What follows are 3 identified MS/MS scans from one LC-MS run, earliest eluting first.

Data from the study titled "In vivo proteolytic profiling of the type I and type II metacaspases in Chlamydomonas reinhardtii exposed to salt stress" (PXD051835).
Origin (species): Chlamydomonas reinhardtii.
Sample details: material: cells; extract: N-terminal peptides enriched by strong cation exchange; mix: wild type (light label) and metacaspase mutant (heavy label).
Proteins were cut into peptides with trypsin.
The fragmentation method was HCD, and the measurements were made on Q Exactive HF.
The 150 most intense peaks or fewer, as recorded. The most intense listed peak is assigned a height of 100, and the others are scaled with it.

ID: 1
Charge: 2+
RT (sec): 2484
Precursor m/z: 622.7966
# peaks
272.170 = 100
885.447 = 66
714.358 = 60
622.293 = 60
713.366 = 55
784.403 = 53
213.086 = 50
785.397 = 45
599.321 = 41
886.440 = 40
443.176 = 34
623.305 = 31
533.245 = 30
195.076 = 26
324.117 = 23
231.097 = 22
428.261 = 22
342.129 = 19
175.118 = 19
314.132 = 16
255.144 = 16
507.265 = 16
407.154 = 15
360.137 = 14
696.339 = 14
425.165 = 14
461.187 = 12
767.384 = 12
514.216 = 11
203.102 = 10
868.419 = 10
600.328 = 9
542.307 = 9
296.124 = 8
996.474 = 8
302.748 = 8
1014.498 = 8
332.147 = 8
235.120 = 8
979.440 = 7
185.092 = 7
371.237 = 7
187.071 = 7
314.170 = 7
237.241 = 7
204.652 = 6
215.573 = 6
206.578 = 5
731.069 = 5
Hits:
  (+42.01)-STETANGNGVPR, probability 99%
Monoisotopic mass: 1243.5793 Da | Explained intensity: 58% | Cleavages seen: 10 of 11 | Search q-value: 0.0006 | Organism: Chlamydomonas reinhardtii | Residues whose order the peaks leave open: S1-T2
Peaks accounted for: 175.118 y1, 203.102 a2, 213.086 b2-H2O, 231.097 b2, 255.144 y2-NH3, 272.170 y2, 332.147 a3, 342.129 b3-H2O, 360.137 b3, 371.237 y3, 428.261 y4, 443.176 b4-H2O, 461.187 b4, 514.216 b5-H2O, 542.307 y5, 599.321 y6, 600.328 y6 13C, 696.339 y7-NH3, 713.366 y7, 767.384 y8-NH3, 784.403 y8, 868.419 y9-NH3, 885.447 y9, 996.474 y10-H2O, 1014.498 y10

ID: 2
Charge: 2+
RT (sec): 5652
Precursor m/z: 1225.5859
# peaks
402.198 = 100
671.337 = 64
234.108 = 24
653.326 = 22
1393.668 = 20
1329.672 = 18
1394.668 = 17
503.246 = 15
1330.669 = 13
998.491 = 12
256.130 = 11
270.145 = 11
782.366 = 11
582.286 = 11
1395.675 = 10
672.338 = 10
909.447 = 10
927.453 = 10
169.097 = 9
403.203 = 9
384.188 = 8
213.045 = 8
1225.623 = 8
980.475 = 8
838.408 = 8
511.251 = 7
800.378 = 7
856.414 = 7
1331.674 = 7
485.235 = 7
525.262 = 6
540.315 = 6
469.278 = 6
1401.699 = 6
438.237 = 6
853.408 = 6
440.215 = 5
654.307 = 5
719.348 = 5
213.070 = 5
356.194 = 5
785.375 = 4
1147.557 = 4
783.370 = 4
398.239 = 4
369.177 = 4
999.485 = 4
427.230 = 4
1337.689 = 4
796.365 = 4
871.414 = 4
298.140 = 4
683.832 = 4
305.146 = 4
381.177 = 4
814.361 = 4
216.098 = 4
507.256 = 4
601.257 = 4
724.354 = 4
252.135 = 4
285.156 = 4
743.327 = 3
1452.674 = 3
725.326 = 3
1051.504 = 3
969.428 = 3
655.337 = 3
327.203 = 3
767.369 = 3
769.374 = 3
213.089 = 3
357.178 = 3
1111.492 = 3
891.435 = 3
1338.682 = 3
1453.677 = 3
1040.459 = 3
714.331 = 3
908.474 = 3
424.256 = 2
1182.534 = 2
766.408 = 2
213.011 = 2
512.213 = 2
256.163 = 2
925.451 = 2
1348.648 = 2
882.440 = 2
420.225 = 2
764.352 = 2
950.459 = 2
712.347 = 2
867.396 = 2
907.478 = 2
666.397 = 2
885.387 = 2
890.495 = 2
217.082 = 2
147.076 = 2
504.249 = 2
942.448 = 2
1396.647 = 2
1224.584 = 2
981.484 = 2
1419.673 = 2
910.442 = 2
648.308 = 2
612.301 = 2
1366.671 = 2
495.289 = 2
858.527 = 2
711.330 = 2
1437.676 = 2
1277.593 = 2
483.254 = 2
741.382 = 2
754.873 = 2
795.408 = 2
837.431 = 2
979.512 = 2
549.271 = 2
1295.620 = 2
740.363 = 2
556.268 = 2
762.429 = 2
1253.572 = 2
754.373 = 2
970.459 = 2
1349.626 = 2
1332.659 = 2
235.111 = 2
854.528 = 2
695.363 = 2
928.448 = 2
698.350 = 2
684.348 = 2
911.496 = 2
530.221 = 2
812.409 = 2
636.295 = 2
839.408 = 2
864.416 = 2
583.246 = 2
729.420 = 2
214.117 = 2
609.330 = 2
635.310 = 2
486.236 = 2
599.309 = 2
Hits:
  LAAAAAADGGSAAPEAAAAAAEPATPASQ, probability 99%
Monoisotopic mass: 2449.1721 Da | Explained intensity: 59% | Cleavages seen: 20 of 28 | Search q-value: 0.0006 | Organism: Chlamydomonas reinhardtii | Residues whose order the peaks leave open: L1-A3, G9-S11, P14-A16, P23-A24
Peaks accounted for: 147.076 y1, 169.097 internal AP, 214.117 internal AAA, 216.098 y2-H2O, 217.082 y2-NH3, 234.108 y2, 235.111 y2 13C, 252.135 internal PAT-H2O, 256.130 internal PAS, 256.163 b3, 270.145 internal PAT, 285.156 internal AAAA, 298.140 internal APE, 305.146 y3, 327.203 b4, 357.178 internal TPAS, 369.177 internal AAPE, 384.188 y4-H2O, 398.239 b5, 402.198 y4, 403.203 y4 13C, 438.237 internal PATPA, 440.215 internal PEAAA, 469.278 b6, 485.235 y5-H2O, 486.236 y5-H2O 13C, 503.246 y5, 504.249 y5 13C, 511.251 internal PEAAAA, 540.315 b7, 556.268 y6-H2O, 653.326 y7-H2O, 654.307 y7-NH3, 655.337 b8, 671.337 y7, 672.338 y7 13C, 782.366 y8-H2O, 783.370 y8-H2O 13C, 800.378 y8, 838.408 b11-H2O, 839.408 b11-H2O 13C, 853.408 y9-H2O, 856.414 b11, 871.414 y9, 909.447 b12-H2O, 910.442 b12-H2O 13C, 927.453 b12, 942.448 y10, 980.475 b13-H2O, 981.484 b13-H2O 13C, 998.491 b13, 999.485 b13 13C, 1295.620 b16, 1348.648 b17-H2O, 1366.671 b17

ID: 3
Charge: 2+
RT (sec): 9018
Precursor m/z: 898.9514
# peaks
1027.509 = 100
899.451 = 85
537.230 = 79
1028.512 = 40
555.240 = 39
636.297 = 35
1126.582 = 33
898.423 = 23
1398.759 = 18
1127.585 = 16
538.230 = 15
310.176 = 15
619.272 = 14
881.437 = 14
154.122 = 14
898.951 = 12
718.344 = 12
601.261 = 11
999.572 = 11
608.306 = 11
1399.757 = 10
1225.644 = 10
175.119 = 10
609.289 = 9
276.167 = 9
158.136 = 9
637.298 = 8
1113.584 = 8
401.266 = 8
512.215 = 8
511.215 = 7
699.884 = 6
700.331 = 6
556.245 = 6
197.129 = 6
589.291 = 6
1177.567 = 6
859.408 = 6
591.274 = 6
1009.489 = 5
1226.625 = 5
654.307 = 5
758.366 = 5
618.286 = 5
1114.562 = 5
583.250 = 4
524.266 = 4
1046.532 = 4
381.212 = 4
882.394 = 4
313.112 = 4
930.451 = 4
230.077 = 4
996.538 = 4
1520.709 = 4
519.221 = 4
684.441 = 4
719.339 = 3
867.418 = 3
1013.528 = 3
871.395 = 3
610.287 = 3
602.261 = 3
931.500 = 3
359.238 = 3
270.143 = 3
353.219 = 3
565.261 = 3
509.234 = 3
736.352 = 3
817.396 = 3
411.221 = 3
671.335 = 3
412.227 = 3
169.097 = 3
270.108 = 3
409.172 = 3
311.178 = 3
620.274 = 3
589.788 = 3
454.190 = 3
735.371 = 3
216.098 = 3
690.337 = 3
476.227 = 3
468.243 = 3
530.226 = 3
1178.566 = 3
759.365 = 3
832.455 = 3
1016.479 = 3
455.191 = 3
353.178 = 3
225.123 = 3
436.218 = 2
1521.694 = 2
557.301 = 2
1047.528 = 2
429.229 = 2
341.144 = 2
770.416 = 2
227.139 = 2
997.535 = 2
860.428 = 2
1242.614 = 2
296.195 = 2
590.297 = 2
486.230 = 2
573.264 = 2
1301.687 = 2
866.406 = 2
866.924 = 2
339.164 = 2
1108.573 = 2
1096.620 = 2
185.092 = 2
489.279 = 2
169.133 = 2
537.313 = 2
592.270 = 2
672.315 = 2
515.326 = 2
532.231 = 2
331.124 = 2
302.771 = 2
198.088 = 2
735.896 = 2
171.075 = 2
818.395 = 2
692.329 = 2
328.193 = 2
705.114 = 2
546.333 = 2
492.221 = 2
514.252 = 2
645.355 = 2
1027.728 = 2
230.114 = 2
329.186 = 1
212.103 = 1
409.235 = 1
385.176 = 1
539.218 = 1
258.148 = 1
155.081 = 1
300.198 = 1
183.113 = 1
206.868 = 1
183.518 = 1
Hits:
  QIDNTVVPATSFDVYK, probability 99%
Monoisotopic mass: 1795.8992 Da | Explained intensity: 34% | Cleavages seen: 9 of 15 | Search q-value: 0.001 | Organism: Chlamydomonas reinhardtii | Residues whose order the peaks leave open: Q1-T5, D13-V14, Y15-K16
Peaks accounted for: 225.123 b2-NH3, 270.143 internal PAT, 296.195 internal VVP, 310.176 y2, 311.178 y2 13C, 313.112 internal DNT-H2O, 329.186 a3, 331.124 internal DNT, 339.164 b3-H2O, 454.190 b4-NH3, 514.252 y9 2+, 524.266 y4, 555.240 b5-NH3, 556.245 b5-NH3 13C, 619.272 internal PATSFD, 620.274 internal PATSFD 13C, 654.307 b6-NH3, 671.335 b6, 758.366 y6, 759.365 y6 13C, 770.416 b7, 859.408 y7, 898.951 prec 2+, 930.451 y8, 1009.489 y9-H2O, 1027.509 y9, 1028.512 y9 13C, 1108.573 b11-H2O, 1126.582 b11, 1127.585 b11 13C, 1225.644 y11